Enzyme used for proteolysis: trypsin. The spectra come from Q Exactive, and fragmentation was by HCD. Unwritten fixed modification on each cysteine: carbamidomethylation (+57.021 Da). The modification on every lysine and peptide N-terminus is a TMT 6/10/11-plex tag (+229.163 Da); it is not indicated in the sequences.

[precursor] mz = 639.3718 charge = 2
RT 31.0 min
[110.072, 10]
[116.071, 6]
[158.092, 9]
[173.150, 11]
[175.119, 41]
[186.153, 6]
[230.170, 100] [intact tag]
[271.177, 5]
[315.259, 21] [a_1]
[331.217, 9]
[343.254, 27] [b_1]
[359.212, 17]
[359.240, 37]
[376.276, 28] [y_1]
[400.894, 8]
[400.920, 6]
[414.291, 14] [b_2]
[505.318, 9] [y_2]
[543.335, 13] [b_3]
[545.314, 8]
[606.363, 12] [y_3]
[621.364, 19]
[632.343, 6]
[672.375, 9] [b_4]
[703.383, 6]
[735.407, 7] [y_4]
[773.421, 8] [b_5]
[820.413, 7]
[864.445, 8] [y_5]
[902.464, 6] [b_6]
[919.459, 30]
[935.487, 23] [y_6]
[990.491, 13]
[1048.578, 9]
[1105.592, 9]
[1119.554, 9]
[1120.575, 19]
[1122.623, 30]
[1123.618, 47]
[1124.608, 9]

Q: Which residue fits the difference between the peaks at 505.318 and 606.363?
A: Measured gap 101.045 versus residue mass 101.048: a match to threonine (T).

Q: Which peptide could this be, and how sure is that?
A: {"LAEETEK": "99%"}